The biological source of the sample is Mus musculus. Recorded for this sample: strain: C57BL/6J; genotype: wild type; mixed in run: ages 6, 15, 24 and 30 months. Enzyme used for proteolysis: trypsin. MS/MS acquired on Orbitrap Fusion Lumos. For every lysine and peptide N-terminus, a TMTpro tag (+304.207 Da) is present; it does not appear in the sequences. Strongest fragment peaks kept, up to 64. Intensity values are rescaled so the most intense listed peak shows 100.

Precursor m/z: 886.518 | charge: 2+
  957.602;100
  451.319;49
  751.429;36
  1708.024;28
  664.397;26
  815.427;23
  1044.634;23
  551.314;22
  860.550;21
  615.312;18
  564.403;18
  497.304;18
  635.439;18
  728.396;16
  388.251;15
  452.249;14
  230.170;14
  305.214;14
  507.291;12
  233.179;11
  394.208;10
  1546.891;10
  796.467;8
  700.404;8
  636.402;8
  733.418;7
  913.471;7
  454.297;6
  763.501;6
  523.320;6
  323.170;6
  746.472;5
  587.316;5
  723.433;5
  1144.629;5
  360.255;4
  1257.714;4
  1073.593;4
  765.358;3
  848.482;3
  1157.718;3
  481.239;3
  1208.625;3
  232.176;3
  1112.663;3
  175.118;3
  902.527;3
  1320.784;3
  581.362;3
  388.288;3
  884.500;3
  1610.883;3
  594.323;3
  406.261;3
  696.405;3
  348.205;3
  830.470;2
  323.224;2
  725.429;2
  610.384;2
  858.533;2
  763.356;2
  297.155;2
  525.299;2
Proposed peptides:
* M(ox)YISPPQAIK: 99%
Modifications: oxidation on M1; Calculated mass: 1771.0199 Da; Bonds covered: 9 of 9; Protein match: Integrin beta-3 (Itgb3, O54890); Protein positions: 190-199; Organism: Mus musculus; Peptide ends: one end was not made by the enzyme; Order not fixed by the main ion series: none
Peak identities:
PQA internal 297.155
whole tag 305.214
PPQ internal 323.170
PPQA internal 394.208
y1+ 451.319
b1+ 452.249
PPQAI internal 507.291
b2-CH4SO+ 551.314
y2+ 564.403
a2+ 587.316
b2+ 615.312
y3+ 635.439
b3-CH4SO+ 664.397
a3+ 700.404
b3+ 728.396
y4-NH3+ 746.472
b4-CH4SO+ 751.429
y4+ 763.501
b4+ 815.427
b5-CH4SO+ 848.482
y5+ 860.550
y6+ 957.602
y7+ 1044.634
b7-CH4SO+ 1073.593
b8-CH4SO+ 1144.629
y8+ 1157.718
b8+ 1208.625
b9-CH4SO+ 1257.714
y9+ 1320.784